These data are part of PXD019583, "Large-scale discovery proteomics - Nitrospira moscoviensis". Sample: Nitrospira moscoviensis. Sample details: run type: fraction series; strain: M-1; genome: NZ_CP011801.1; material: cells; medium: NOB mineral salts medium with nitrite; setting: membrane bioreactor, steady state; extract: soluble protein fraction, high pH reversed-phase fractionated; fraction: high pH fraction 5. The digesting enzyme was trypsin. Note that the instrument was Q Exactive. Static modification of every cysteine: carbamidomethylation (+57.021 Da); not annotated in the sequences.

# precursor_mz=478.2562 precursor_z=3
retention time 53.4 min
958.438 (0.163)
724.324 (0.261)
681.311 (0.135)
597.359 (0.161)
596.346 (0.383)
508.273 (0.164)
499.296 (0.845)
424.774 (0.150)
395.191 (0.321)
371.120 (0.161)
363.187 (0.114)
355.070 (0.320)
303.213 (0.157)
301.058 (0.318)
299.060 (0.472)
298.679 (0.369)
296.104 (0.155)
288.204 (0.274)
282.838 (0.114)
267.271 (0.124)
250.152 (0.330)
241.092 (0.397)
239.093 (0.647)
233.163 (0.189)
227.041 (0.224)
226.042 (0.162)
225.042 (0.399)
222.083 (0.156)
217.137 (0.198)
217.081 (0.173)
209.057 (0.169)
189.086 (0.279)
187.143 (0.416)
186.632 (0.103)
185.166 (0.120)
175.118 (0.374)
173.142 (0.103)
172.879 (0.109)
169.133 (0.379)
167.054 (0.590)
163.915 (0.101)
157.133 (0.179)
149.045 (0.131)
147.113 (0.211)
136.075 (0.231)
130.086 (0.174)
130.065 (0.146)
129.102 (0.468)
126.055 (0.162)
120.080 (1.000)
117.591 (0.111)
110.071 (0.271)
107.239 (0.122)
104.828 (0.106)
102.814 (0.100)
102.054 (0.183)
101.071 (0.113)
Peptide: TPMPPAELPPVAGR
ID confidence: fairly confident, 90%
Mods: none
Theoretical neutral mass: 1431.7544 Da
Error: -5.3 ppm
Intensity explained: 19%
Backbone bonds with an ion: 4 of 13
Taxon: Nitrospira moscoviensis
Measured neutral mass: 1431.747 Da
Order not fixed by the main ion series: T1-E7, P10-G13
Ions assigned: y1 (175.118); y5 (499.296); y5^2+ (250.152); y6 (596.346); y6^2+ (298.679); b7 (724.324); Imm-E (102.054)